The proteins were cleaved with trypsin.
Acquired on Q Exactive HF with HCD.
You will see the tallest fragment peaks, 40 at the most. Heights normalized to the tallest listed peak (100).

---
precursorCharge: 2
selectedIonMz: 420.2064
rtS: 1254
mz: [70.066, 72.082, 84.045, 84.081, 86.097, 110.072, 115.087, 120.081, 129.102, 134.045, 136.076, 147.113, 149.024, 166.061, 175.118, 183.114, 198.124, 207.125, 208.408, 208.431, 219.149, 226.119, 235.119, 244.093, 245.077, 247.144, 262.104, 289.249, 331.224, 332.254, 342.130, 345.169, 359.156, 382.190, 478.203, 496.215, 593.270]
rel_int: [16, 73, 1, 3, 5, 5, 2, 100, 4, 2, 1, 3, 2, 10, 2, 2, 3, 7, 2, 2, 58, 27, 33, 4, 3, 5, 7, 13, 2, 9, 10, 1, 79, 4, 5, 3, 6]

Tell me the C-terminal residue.
Aspartate [D].

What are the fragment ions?
imm. F (120.081) | y3 (359.156) | imm. V (72.082) | a2 (219.149) | PH internal (235.119) | PQ internal (226.119) | imm. P (70.066) | y3-NH3 (342.130) | y2 (262.104) | PH-CO internal (207.125) | y5 (593.270) | b2 (247.144) | y4-H2O (478.203) | imm. H (110.072) | FPH internal (382.190) | y2-H2O (244.093) | y4 (496.215) | y2-NH3 (245.077) | PQ-CO internal (198.124) | y1 (134.045) | imm. Q-NH3 (84.045)

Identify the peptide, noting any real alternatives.
VFPHPQD [0.98]

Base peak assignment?
Assignment for m/z 120.081: imm. F, i.e. the immonium ion of phenylalanine.